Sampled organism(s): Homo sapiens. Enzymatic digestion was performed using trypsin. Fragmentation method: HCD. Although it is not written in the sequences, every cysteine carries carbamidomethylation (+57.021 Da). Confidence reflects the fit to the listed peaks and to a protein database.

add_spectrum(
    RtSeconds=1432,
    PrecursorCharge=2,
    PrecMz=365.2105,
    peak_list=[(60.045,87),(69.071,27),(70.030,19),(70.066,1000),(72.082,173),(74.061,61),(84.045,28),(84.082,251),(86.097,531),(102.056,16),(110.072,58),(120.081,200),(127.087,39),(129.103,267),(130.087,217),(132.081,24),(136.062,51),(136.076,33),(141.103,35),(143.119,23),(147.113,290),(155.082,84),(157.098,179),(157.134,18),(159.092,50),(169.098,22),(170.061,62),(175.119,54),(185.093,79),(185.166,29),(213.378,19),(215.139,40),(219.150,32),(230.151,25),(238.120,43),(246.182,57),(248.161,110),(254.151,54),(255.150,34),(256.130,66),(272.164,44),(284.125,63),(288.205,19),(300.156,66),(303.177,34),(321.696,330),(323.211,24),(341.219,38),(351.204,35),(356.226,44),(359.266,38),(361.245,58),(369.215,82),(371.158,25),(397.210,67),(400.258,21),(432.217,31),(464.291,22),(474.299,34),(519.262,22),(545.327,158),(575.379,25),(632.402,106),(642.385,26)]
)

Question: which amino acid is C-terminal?
K (lysine).

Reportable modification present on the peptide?
None to report.

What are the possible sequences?
SPADIVK (0.99)

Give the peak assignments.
{"a1": 60.045, "Imm-P": 70.066, "Imm-V": 72.082, "Imm-K-17": 84.082, "Imm-L/I": 86.097, "y1-18": 129.103, "y1-17": 130.087, "internal PA-28": 141.103, "y1": 147.113, "a2": 157.098, "internal PA": 169.098, "b2": 185.093, "b3-18": 238.120, "y2": 246.182, "b3": 256.130, "internal PAD": 284.125, "internal ADI": 300.156, "y6^2": 321.696, "y3": 359.266, "b4": 371.158, "internal PADI": 397.210, "y4": 474.299, "y5": 545.327, "y6": 642.385}

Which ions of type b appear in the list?
b2, b3 and b4.

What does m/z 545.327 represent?
It is y5 at m/z 545.327: the last 5 residues (ADIVK), charge 1+.

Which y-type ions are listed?
y1, y2, y3, y4, y5 and y6.